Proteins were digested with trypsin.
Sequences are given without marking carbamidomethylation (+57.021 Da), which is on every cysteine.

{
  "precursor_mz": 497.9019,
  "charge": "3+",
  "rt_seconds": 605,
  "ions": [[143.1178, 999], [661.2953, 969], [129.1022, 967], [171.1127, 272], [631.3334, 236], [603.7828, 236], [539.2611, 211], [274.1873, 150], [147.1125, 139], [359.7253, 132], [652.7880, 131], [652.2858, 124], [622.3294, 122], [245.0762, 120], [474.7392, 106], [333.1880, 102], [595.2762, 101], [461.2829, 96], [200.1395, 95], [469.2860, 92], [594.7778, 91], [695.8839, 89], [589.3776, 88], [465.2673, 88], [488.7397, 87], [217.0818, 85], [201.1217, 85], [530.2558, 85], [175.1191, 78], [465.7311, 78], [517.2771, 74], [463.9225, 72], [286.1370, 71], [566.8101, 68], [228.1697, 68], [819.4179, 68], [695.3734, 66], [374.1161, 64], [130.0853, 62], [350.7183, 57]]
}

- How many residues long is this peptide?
  13 residues.

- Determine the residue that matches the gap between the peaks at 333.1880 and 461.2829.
  The gap amounts to 128.0949; the matching residue is lysine (K) at residue mass 128.0950.

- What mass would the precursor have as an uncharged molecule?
  Applying (m/z − 1.00728) × 3 yields 1490.684 Da.

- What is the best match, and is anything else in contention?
  GLDEEEDDKKTGR [0.99]

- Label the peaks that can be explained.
  175.1191 y1 | 333.1880 y3 | 461.2829 y4 | 589.3776 y5 | 474.7392 y8++ | 539.2611 y9++ | 603.7828 y10++ | 661.2953 y11++ | 171.1127 b2 | 286.1370 b3 | 465.7311 y8-H2O++ | 530.2558 y9-H2O++ | 594.7778 y10-H2O++ | 652.2858 y11-H2O++ | 652.7880 y11-NH3++ | 143.1178 a2 | 217.0818 DE-CO internal | 245.0762 DE internal | 374.1161 DEE internal | 595.2762 y10-H2O++ isotope

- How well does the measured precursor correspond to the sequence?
  From the calculated m/z, 497.9022, an error of -0.7 ppm follows.